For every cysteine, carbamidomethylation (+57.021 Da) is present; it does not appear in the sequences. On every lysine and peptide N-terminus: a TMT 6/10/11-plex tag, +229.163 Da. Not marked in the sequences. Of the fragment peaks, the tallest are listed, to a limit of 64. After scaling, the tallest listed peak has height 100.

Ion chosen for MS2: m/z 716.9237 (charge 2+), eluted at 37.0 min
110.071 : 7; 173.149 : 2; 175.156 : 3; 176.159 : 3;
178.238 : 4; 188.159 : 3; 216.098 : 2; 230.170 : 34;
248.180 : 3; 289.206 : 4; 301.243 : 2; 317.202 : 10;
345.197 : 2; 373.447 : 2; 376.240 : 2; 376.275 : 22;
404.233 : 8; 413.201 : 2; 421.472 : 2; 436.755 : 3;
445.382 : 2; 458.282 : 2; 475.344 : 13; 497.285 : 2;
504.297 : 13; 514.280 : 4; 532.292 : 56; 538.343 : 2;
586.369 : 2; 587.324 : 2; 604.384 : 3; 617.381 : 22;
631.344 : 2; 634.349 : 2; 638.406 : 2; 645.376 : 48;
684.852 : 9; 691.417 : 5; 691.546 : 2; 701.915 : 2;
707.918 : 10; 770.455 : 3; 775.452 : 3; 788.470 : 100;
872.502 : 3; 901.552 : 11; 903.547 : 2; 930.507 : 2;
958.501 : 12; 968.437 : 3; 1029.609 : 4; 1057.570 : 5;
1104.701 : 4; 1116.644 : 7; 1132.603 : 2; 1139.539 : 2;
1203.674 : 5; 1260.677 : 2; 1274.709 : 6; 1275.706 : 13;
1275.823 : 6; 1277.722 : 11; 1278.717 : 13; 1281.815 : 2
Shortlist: {"SSQIPSEVK": "confident, 99%"}
PTMs: only the fixed ones; Molecular formula: C57[13C]8H111N13[15N]2O20; Monoisotopic mass: 1431.8339 Da; Mass error: -0.7 ppm; Backbone bonds with an ion: 8 of 8; Order taken from the database: none
Peak identities:
  216.098 internal SQ
  230.170 tag ion
  289.206 a(1)+
  317.202 b(1)+
  376.240 a(2)+
  376.275 y(1)+
  404.233 b(2)+
  413.201 internal PSEV
  475.344 y(2)+
  504.297 a(3)+
  514.280 b(3)-H2O+
  532.292 b(3)+
  586.369 y(3)-H2O+
  604.384 y(3)+
  617.381 a(4)+
  645.376 b(4)+
  691.417 y(4)+
  707.918 precursor-H2O++
  770.455 y(5)-H2O+
  788.470 y(5)+
  901.552 y(6)+
  930.507 a(7)+
  958.501 b(7)+
  1029.609 y(7)+
  1057.570 b(8)+
  1116.644 y(8)+

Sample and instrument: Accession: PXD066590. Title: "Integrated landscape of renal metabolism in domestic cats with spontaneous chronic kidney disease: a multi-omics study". Organism(s): Felis catus. Recorded for this sample: material: kidney cortex. The peptides come from proteins digested with trypsin. Analysis was carried out on Orbitrap Fusion Lumos.